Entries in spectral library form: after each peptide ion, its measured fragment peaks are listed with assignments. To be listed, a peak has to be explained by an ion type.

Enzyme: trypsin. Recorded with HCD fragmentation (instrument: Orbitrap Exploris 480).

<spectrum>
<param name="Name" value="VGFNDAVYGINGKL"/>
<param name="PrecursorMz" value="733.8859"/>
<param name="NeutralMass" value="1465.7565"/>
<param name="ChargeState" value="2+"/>
<masses>120.080 129.102 136.075 143.117 157.096 171.112 177.101 186.123 205.097 230.076 260.196 262.117 300.164 301.113 304.164 317.217 319.137 377.141 400.178 414.236 418.206 431.259 434.162 515.221 516.206 587.242 601.367 604.267 747.402 764.427 863.498 934.530 1049.560 1163.601 1367.689</masses>
<heights>999 470 149 63 107 76 92 128 67 114 99 81 74 126 50 116 49 79 51 49 44 167 74 42 86 84 177 71 70 303 135 106 99 91 62</heights>
<assignment>"imm(F)" "a2" "imm(Y)" "AV-CO internal" "b2" "AV internal" "GF-CO internal" "GK internal" "GF internal" "ND internal" "y2" "FN internal" "NGK internal" "NDA internal" "b3" "y3" "GFN internal" "FND internal" "NDAV internal" "y4-NH3" "b4" "y4" "GFND internal" "b5-H2O" "b5-NH3" "b6-NH3" "y6" "b6" "y7-NH3" "y7" "y8" "y9" "y10" "y11" "y13"</assignment>
</spectrum>
Certainty: 99%

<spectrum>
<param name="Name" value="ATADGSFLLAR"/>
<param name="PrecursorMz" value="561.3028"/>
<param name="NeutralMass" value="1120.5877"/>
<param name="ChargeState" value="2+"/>
<masses>120.080 145.096 155.081 157.132 159.075 173.091 175.118 185.127 187.070 226.117 246.154 359.238 472.321 619.390 706.424 763.441 860.455 878.469 931.498 949.503</masses>
<heights>453 990 707 250 158 771 655 218 130 334 177 203 204 326 213 873 119 948 107 999</heights>
<assignment>"imm(F)" "a2" "b2-H2O" "LA-CO internal" "AD-CO internal" "b2" "y1" "LA internal" "AD internal" "b3-H2O" "y2" "y3" "y4" "y5" "y6" "y7" "y8-H2O" "y8" "y9-H2O" "y9"</assignment>
</spectrum>
Certainty: 99%

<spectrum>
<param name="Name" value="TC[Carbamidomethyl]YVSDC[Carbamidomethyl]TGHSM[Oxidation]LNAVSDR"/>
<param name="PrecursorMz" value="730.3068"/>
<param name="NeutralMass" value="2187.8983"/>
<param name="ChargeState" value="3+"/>
<masses>110.071 133.043 136.075 175.119 234.090 235.143 262.085 263.139 296.105 324.099 360.152 377.177 425.147 476.244 547.279 573.272 601.780 652.307 661.324 723.321 732.314 757.835 774.410 789.834 801.348 824.347 824.845 833.349 850.883 857.447 873.874 882.887 921.442 932.417 944.475 964.413 1008.475 1081.540 1138.554 1145.528 1202.554 1303.598</masses>
<heights>133 98 639 359 294 183 999 72 174 86 51 217 257 98 114 82 54 71 132 56 123 75 118 92 386 61 71 363 259 107 63 220 83 239 283 235 204 88 106 64 94 51</heights>
<assignment>"imm(H)" "imm(C(cam))" "imm(Y)" "y1" "a2" "YV-CO internal" "b2" "YV internal" "C[Carbamidomethyl]Y-CO internal" "C[Carbamidomethyl]Y internal" "y3-NH3" "y3" "b3" "y4" "y5" "y10^2" "y11^2" "y12^2" "y6" "y13-H2O^2" "y13^2" "y14-CH4SO^2" "y7" "y14^2" "y15-CH4SO^2" "y15-H2O^2" "y15-H2O^2 13C" "y15^2" "y16-CH4SO^2" "y8-CH4SO" "y16-H2O^2" "y16^2" "y8" "y17-CH4SO^2" "y9-CH4SO" "y17^2" "y9" "y10-CH4SO" "y11-CH4SO" "y10" "y11" "y12"</assignment>
</spectrum>
Certainty: 99%